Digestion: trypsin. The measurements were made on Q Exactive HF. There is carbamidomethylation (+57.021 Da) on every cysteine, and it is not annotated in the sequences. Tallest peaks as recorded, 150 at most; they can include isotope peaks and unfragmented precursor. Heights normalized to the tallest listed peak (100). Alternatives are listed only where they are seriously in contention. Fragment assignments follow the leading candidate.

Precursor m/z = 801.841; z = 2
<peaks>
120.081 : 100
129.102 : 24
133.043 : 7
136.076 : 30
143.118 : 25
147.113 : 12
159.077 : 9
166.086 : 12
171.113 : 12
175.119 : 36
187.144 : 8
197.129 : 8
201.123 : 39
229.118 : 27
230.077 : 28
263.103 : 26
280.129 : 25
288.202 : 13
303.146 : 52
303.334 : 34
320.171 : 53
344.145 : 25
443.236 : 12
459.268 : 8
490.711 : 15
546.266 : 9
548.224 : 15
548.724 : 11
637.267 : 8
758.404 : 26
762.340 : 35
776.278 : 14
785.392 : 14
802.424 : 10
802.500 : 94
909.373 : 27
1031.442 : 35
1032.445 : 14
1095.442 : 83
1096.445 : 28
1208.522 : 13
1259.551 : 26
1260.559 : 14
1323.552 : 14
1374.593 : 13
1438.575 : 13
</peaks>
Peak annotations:
166.086: y1 +F
280.129: y2 +N
320.171: b2 +YR
546.266: b4 +PE
762.340: b6 +TD
909.373: b7 +M(ox)
490.711: b8²⁺ +A
1095.442: b9 +D
548.224: b9²⁺
1208.522: b10 +L
1323.552: b11 +D
263.103: y2-NH3
303.146: b2-NH3
1031.442: b9-CH4SO
1259.551: b11-CH4SO
201.123: internal DL-CO
229.118: internal DL
230.077: internal DN
344.145: internal DLD
120.081: imm. F
136.076: imm. Y
548.724: b9²⁺ 13C
1032.445: b9-CH4SO 13C
1096.445: b9 13C
1260.559: b11-CH4SO 13C
Top hit: YRPETDM(ox)ADLDNF
Chance of being right: 0.99
Modified residues: oxidation on M7
Chemical formula: C68H99N17O26S
Share of listed intensity explained: 65%
Cleavages seen: 9 of 12